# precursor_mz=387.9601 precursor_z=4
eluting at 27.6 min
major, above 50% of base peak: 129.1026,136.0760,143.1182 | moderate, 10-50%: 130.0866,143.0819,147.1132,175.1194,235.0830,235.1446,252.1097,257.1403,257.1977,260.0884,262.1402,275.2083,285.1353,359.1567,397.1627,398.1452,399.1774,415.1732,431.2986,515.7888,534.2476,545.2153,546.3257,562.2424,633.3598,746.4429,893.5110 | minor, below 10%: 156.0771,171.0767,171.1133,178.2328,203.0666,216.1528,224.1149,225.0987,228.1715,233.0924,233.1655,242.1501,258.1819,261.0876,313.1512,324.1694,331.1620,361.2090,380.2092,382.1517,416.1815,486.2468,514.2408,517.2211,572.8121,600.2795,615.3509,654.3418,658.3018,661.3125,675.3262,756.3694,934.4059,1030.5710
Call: AAVYNHFISDGVKK
Match confidence: 0.99
Lower-ranked matches: -
Explained intensity: 60%
From protein: Complement C3 (C3, Q2UVX4)
Protein positions: 913-926
Neutral mass: 1547.811 Da
Order not shown by the fragments: G11-V12
Ion assignments: 147.1132 [y1], 275.2083 [y2], 431.2986 [y4], 216.1528 [y4^2], 546.3257 [y5], 633.3598 [y6], 746.4429 [y7], 893.5110 [y8], 1030.5710 [y9], 515.7888 [y9^2], 572.8121 [y10^2], 654.3418 [y11^2], 143.0819 [b2], 242.1501 [b3], 129.1026 [y1-18], 130.0866 [y1-17], 257.1977 [y2-18], 258.1819 [y2-17], 615.3509 [y6-18], 260.0884 [SDG internal], 359.1567 [SDGV internal], 399.1774 [NHF internal], 415.1732 [YNH internal], 514.2408 [VYNH internal], 562.2424 [YNHF internal], 136.0760 [imm. Y]

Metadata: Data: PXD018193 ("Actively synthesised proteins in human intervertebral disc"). The sample was prepared from Homo sapiens. Sample conditions: material: nucleus pulposus; clinical group: adolescent idiopathic scoliosis (young, non-degenerated); treatment: ex vivo explant culture with heavy arginine and lysine in hypoxia (1% oxygen); time: 7 days; medium: arginine- and lysine-free alpha-MEM with 10% dialysed FBS, Arg6 and Lys4. The digestion used trypsin. Fragmentation: HCD; instrument: Orbitrap Fusion Lumos.